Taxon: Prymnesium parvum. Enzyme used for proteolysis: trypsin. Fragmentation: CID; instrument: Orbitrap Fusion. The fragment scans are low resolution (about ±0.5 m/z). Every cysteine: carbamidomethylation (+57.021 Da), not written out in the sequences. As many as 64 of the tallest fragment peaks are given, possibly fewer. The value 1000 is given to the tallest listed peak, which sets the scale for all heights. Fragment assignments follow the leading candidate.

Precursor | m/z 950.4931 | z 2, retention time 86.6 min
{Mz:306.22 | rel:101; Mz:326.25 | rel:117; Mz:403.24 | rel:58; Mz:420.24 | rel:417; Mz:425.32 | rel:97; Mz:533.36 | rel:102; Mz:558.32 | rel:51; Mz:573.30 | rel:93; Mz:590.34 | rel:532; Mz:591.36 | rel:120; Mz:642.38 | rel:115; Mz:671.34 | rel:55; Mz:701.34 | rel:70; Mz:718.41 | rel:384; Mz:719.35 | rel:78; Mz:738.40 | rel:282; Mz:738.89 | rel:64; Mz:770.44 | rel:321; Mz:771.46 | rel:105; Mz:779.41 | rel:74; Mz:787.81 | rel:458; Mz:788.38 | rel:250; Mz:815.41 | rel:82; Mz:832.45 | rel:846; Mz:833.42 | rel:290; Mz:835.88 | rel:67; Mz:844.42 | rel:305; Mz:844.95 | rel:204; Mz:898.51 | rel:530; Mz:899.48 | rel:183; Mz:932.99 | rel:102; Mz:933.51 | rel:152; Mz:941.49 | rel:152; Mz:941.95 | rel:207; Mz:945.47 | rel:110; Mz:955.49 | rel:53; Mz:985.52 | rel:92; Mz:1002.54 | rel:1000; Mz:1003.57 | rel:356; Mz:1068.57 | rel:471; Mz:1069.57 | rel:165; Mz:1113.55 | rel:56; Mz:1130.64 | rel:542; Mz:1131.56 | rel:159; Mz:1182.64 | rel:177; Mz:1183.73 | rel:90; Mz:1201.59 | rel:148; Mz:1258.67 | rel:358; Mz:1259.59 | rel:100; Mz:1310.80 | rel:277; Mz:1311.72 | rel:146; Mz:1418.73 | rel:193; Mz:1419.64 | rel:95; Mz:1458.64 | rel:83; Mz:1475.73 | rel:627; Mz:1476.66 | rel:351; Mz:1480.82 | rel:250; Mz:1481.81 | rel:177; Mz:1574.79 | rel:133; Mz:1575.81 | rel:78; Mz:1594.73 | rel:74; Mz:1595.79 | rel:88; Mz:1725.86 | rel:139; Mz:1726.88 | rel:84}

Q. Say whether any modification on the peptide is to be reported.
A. Nope.

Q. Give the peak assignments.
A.
306.22 y2
420.24 y3
533.36 y4
590.34 y5
718.41 y6
832.45 y7
945.47 y8
1002.54 y9
1130.64 y10
1201.59 y11
1258.67 y12
1418.73 y13
1475.73 y14
738.40 y14^2
1574.79 y15
787.81 y15^2
844.42 y16^2
326.25 b3
425.32 b4
642.38 b6
770.44 b8
898.51 b9
955.49 b10
1068.57 b11
1182.64 b12
1310.80 b13
1480.82 b15
1594.73 b16
1725.86 b17
403.24 y3-NH3
573.30 y5-NH3
701.34 y6-NH3
815.41 y7-NH3
985.52 y9-NH3
1113.55 y10-NH3
1458.64 y14-NH3
671.34 a7
941.49 p-H2O^2
591.36 y5 M+1
719.35 y6 M+1
771.46 b8 M+1
833.42 y7 M+1
899.48 b9 M+1
1003.57 y9 M+1
1069.57 b11 M+1
1131.56 y10 M+1
1183.73 b12 M+1
1259.59 y12 M+1
1311.72 b13 M+1
1419.64 y13 M+1
1476.66 y14 M+1
1481.81 b15 M+1
1575.81 y15 M+1
1595.79 b16 M+1
1726.88 b17 M+1

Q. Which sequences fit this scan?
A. IVIVGCGAQGLNQGLNMR
Est. probability: 0.99

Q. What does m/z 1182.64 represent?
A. The annotation at m/z 1182.64 is b12, which stands for the first 12 residues (IVIVGCGAQGLN), charge 1+.